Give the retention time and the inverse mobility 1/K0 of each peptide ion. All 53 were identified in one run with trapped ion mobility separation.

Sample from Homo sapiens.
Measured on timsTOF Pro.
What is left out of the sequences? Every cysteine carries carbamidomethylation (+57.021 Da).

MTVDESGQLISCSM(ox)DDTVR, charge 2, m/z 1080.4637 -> 1/K0 1.199, RT 53.7 min
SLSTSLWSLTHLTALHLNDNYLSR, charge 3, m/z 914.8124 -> 1/K0 1.089, RT 93.0 min
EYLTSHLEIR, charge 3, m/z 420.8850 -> 1/K0 0.774, RT 45.7 min
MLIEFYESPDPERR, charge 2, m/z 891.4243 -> 1/K0 1.117, RT 60.8 min
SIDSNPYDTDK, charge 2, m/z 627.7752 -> 1/K0 0.908, RT 28.7 min
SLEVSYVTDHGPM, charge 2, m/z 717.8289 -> 1/K0 0.983, RT 57.6 min
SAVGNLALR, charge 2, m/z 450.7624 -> 1/K0 0.807, RT 37.9 min
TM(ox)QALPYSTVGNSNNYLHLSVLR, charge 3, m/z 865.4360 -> 1/K0 1.059, RT 72.4 min
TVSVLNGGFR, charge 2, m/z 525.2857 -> 1/K0 0.826, RT 46.9 min
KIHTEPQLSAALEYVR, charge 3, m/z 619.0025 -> 1/K0 0.863, RT 52.9 min
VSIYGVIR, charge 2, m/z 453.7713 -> 1/K0 0.814, RT 51.9 min
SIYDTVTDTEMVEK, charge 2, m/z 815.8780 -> 1/K0 1.066, RT 58.8 min
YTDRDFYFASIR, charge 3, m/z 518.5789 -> 1/K0 0.807, RT 56.6 min
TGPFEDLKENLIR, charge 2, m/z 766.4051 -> 1/K0 1.059, RT 62.8 min
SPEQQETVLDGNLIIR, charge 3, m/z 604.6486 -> 1/K0 0.882, RT 66.5 min
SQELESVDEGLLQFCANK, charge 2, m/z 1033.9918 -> 1/K0 1.174, RT 75.0 min
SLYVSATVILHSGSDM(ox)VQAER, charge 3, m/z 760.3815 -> 1/K0 1.017, RT 63.6 min
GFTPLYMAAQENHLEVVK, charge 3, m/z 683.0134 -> 1/K0 0.951, RT 68.5 min
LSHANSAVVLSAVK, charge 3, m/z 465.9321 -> 1/K0 0.802, RT 37.2 min
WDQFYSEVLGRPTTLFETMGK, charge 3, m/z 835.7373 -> 1/K0 0.960, RT 91.3 min
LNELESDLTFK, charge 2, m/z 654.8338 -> 1/K0 0.932, RT 60.3 min
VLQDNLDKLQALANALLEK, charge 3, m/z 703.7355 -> 1/K0 0.969, RT 99.8 min
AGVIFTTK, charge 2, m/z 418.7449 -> 1/K0 0.762, RT 35.6 min
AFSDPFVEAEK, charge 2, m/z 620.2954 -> 1/K0 0.922, RT 56.9 min
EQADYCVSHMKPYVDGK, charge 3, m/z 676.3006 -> 1/K0 0.905, RT 37.2 min
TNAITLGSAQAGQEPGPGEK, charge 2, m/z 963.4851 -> 1/K0 1.126, RT 41.6 min
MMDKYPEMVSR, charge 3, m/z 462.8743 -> 1/K0 0.824, RT 37.3 min
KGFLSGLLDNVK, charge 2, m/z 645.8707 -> 1/K0 0.982, RT 68.1 min
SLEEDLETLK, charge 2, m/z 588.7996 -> 1/K0 0.914, RT 58.5 min
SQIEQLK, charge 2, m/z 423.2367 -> 1/K0 0.770, RT 22.2 min
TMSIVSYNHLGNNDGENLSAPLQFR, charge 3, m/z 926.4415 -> 1/K0 0.985, RT 72.2 min
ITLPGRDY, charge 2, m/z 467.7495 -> 1/K0 0.809, RT 42.4 min
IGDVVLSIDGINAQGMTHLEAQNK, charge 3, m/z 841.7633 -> 1/K0 1.017, RT 76.3 min
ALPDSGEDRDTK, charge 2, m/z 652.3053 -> 1/K0 0.942, RT 16.5 min
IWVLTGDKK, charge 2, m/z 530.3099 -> 1/K0 0.869, RT 39.8 min
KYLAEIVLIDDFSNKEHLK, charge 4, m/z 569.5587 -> 1/K0 0.837, RT 67.5 min
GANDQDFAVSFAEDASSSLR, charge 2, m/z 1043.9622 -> 1/K0 1.154, RT 79.3 min
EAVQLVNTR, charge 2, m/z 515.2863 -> 1/K0 0.855, RT 32.4 min
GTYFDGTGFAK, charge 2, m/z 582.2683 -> 1/K0 0.902, RT 48.3 min
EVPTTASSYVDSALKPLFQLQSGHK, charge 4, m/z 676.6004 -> 1/K0 0.918, RT 83.4 min
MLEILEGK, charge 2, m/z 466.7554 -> 1/K0 0.827, RT 55.2 min
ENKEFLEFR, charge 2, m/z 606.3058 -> 1/K0 0.911, RT 43.2 min
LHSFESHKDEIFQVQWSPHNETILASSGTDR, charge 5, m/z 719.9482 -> 1/K0 0.982, RT 60.7 min
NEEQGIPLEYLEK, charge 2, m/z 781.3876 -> 1/K0 1.023, RT 65.0 min
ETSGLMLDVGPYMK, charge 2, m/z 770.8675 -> 1/K0 1.017, RT 72.7 min
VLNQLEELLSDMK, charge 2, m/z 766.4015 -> 1/K0 1.042, RT 94.3 min
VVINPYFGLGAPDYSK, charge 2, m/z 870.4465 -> 1/K0 1.101, RT 75.7 min
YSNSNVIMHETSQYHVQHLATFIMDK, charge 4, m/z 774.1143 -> 1/K0 0.953, RT 64.3 min
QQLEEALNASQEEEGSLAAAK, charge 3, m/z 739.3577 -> 1/K0 1.013, RT 57.0 min
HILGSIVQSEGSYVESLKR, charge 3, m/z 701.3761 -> 1/K0 0.976, RT 63.1 min
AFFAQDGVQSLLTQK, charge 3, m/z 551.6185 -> 1/K0 0.813, RT 75.9 min
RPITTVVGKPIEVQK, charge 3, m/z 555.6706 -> 1/K0 0.888, RT 35.6 min
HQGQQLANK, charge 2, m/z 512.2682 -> 1/K0 0.841, RT 27.8 min